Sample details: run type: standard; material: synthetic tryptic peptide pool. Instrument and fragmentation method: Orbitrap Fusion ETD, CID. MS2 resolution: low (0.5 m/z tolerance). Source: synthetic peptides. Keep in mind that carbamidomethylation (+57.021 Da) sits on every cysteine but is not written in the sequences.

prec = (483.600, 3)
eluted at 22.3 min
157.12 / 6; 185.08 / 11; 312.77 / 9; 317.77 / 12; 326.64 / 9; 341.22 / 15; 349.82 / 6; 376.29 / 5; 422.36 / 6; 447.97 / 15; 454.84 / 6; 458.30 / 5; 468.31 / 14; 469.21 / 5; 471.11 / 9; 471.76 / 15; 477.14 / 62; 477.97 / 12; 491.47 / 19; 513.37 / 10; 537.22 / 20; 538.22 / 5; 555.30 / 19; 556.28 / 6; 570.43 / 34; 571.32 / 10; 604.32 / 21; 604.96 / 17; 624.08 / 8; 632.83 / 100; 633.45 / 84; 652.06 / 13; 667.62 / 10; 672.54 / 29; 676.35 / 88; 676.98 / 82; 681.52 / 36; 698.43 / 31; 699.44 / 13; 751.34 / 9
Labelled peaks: 513.37 -> y4 | 570.43 -> y5 | 698.43 -> y6 | 349.82 -> y6++ | 447.97 -> y8++ | 491.47 -> y9++ | 604.32 -> y11++ | 632.83 -> y12++ | 422.36 -> y12+++ | 676.35 -> y13++ | 185.08 -> b2 | 468.31 -> b5 | 555.30 -> b6 | 326.64 -> b7++ | 751.34 -> b8 | 376.29 -> b8++ | 652.06 -> b13++ | 624.08 -> y12-H2O++ | 667.62 -> y13-H2O++ | 537.22 -> b6-H2O | 317.77 -> b7-H2O++ | 157.12 -> a2 | 469.21 -> b5 isotope | 538.22 -> b6-H2O isotope | 556.28 -> b6 isotope | 571.32 -> y5 isotope | 699.44 -> y6 isotope
Best hit: PSGPESPVQGPRIK (99%)
Modifications: none
Elemental formula: C63H105N19O20
Calculated monoisotopic mass: 1447.7783 Da
Explained intensity: 57%
Bonds covered: 10 of 13
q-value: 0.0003
Observed mass: 1447.778 Da